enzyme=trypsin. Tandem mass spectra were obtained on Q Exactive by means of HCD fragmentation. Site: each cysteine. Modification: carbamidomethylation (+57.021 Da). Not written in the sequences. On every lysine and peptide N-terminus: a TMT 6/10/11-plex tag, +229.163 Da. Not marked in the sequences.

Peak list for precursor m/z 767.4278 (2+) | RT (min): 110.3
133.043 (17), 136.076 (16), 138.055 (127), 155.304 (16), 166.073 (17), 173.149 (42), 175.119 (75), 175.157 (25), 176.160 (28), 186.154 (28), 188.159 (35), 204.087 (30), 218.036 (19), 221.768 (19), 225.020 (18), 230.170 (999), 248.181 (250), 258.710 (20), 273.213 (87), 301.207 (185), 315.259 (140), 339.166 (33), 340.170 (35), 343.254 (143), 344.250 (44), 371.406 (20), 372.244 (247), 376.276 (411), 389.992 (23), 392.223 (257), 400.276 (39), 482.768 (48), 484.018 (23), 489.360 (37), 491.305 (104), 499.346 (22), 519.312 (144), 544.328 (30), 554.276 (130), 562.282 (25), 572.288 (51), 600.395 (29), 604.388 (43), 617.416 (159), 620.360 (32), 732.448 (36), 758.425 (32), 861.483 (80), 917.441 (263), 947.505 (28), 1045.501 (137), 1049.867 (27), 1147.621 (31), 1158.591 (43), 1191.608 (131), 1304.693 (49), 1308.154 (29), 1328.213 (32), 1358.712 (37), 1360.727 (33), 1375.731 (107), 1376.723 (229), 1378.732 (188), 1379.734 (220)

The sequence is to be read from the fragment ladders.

Since the precursor at m/z 767.4278 has charge 2+, its neutral mass is 1532.841 Da.

The y series is read from the C-terminus and starts from water plus a proton (19.018):
y1 376.276: +357.258 = K(+229.16)
y2 489.360: +113.084 = L/I
y3 617.416: +128.056 = Q
y4 732.448: +115.032 = D
y5 861.483: +129.035 = E
y(n) 1191.608: +330.125 = residues left unassigned
The last y ion falls 342.24 short of MH+, which corresponds to L/I with the terminal +229.16

b series | from N-terminus | start H+ (1.007):
b1 343.254: +342.247 = L/I with the terminal +229.16
b2 400.276: +57.022 = G
b4 544.328: +144.052 = a gap (could be G + S, in either order)
b(n) 917.441: +373.113 = residues left unassigned
b(n) 1045.501: +128.060 = Q
b(n) 1158.591: +113.090 = L/I
What remains between the final b ion and the whole peptide (MH+, less water)? 357.25 = K(+229.16)

Between the cleavages of b 544.328 and y 861.483, by the precursor mass: 129.04 = possibly E

Combined: LG[gap 144.052][gap 129.04]EDQLK. These steps give only the mass of each gap. L is written for L/I.

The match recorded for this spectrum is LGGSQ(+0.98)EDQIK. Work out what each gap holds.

- GS: calculated 144.053, observed 144.052
- Q(+0.98): calculated 129.043, observed 129.04
Its calculated mass is 1532.845 Da, and the precursor gives 1532.841.

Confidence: confident
Fragment annotation: 230.170 (cleaved tag) | 315.259 (a1+) | 343.254 (b1+) | 376.276 (y1+) | 400.276 (b2+) | 489.360 (y2+) | 544.328 (b4+) | 600.395 (y3-NH3+) | 617.416 (y3+) | 732.448 (y4+) | 758.425 (prec-H2O++) | 861.483 (y5+) | 917.441 (b7+) | 1045.501 (b8+) | 1158.591 (b9+) | 1191.608 (y9+)